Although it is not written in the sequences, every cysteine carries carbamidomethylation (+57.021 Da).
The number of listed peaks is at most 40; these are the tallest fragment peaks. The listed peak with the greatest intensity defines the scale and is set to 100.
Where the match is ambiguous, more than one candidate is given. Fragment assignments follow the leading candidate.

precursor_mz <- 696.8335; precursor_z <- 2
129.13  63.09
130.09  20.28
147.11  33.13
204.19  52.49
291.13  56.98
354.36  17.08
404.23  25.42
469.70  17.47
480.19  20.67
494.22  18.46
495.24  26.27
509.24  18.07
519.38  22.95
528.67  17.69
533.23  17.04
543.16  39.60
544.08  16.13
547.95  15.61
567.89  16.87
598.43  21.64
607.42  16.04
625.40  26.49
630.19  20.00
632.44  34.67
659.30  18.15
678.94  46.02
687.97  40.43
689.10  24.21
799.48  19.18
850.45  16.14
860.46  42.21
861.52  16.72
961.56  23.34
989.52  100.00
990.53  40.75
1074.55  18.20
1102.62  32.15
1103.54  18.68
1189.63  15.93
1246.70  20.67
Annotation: 147.11 = y1+ +K, 204.19 = y2+ +G, 291.13 = y3+ +S, 404.23 = y4+ +L, 533.23 = y5+ +E, 850.45 = y8+ +STE, 543.16 = b5+, 630.19 = b6+ +S, 860.46 = b8+ +TE, 989.52 = b9+ +E, 495.24 = b9++, 1102.62 = b10+ +L, 1189.63 = b11+ +S, 1246.70 = b12+ +G, 1074.55 = a10+, 129.13 = a1+ or y1-H2O+, 687.97 = p-H2O++, 544.08 = b5+ iso1, 861.52 = b8+ iso1, 990.53 = b9+ iso1, 1103.54 = b10+ iso1
Top hit: RPSSDSTEELSGK, probability 99%
Modifications: none | Calculated mass: 1391.6529 Da | Intensity explained: 63% | Cleavages seen: 7 of 12 | From protein: MICAL-like protein 2 (Micall2, Q3TN34) | Position in protein: 120-132 | Species: Mus musculus | Precursor neutral mass: 1391.652 Da

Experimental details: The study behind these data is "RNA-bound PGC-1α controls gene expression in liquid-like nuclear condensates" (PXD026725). Organism of origin: Mus musculus. The study asks how the C-terminal domain of the transcriptional coactivator PGC-1α binds RNA and assembles protein complexes in muscle cells. Recombinant His-tagged PGC-1α CTD was used to pull down interacting proteins from C2C12 myotube nuclear extracts, with or without RNase treatment, against no-bait controls; TMT proteomics was also performed. Proteolysis: trypsin. Expect fragment mass errors of up to 0.5 m/z.